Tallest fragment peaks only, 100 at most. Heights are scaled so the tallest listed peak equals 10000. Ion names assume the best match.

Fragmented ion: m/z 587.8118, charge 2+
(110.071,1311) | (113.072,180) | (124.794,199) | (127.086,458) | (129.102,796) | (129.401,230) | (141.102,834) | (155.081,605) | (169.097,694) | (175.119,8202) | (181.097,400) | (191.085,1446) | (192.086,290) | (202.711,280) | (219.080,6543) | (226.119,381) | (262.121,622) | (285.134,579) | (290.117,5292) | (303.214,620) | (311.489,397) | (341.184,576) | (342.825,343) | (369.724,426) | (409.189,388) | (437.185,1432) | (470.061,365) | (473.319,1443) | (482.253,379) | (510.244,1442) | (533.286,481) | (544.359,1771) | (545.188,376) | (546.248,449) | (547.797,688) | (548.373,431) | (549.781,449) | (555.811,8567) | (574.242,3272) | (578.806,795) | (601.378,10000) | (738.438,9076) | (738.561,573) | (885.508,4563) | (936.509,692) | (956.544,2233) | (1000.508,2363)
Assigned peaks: 110.07 imm(H); 155.08 b2-CH4SO; 175.12 y1; 191.09 a2; 219.08 b2; 226.12 b3-CH4SO; 262.12 a3; 285.13 FH internal; 290.12 b3; 303.21 y2; 369.72 y7++; 409.19 a4; 437.19 b4; 473.32 y4; 510.24 b5-CH4SO; 544.36 y5; 546.25 a5; 555.81 parent-CH4SO++; 574.24 b5; 578.81 parent-H2O++; 601.38 y6; 738.44 y7; 885.51 y8; 936.51 b10-CH4SO; 956.54 y9; 1000.51 b10
Call: M(+15.99)AAFHGAGLKR
Posterior probability: 99%
Cleavages seen: 8 of 10
Residues the ladder does not order: M1-A2, G8-L9

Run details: Species: Homo sapiens. The proteins underwent trypsin digestion. Fragmentation method: HCD.